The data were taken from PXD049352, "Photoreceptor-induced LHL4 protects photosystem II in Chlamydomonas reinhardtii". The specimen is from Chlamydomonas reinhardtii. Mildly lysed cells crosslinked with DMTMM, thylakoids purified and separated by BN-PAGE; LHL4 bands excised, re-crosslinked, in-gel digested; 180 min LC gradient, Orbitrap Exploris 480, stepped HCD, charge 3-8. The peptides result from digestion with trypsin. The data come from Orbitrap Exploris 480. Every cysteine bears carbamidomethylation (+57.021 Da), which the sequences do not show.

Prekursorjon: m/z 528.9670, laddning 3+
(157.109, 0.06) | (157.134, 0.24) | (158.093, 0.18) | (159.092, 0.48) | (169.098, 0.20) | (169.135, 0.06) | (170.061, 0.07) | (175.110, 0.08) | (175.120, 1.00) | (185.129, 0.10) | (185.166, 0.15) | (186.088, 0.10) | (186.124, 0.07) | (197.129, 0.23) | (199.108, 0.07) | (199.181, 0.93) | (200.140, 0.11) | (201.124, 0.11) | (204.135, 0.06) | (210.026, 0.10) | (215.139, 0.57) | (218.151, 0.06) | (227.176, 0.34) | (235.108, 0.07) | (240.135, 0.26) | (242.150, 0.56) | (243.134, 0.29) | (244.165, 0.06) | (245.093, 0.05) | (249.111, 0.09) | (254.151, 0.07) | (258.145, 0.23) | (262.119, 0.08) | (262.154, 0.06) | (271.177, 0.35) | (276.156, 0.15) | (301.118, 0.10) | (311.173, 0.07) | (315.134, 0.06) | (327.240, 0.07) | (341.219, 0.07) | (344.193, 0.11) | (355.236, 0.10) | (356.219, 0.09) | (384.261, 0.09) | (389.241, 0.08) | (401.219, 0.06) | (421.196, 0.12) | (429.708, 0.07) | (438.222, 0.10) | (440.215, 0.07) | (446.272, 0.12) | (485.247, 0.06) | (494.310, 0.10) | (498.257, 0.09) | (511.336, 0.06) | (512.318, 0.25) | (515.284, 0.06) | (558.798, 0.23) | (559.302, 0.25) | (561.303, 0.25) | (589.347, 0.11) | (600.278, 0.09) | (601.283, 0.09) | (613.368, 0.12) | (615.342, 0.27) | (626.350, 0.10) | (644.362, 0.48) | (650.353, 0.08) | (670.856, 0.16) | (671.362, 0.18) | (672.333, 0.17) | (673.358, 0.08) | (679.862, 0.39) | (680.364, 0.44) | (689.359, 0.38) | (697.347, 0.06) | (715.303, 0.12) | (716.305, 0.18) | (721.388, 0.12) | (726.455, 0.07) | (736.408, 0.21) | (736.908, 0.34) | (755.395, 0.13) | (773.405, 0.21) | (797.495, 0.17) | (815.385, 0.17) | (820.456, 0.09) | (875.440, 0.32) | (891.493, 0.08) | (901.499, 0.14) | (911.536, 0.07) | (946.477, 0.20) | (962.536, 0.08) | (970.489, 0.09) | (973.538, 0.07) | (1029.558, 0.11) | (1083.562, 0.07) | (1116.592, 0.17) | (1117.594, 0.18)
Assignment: LLELSGAKEPSALEK
Confidence: almost certain
Runners-up: none
Elemental formula: C70H121N17O24
Theoretical neutral mass: 1583.8770 Da
Error: +1.3 ppm
Matched intensity: 36%
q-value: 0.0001
Species: Chlamydomonas reinhardtii
Precursor neutral mass: 1583.879 Da
Order not fixed by the main ion series: G6-A7, P10-A12, E14-K15
Ions assigned: 199.181 (a2), 644.362 (y6), 680.364 (y13^2+ M+1), 679.862 (y13^2+), 736.908 (y14^2+ M+1), 227.176 (b2), 615.342 (y12^2+), 559.302 (y11^2+ M+1), 558.798 (y11^2+), 258.145 (y2-18), 736.408 (y14^2+), 773.405 (y7), 1117.594 (y11 M+1), 671.362 (y13-18^2+ M+1), 1116.592 (y11), 670.856 (y13-18^2+), 276.156 (y2), 901.499 (y8), 755.395 (y7-18), 1029.558 (y10), 344.193 (int. SGAK), 626.350 (y6-18), 498.257 (int. PSALE), 356.219 (b3), 389.241 (y3), 515.284 (y10^2+)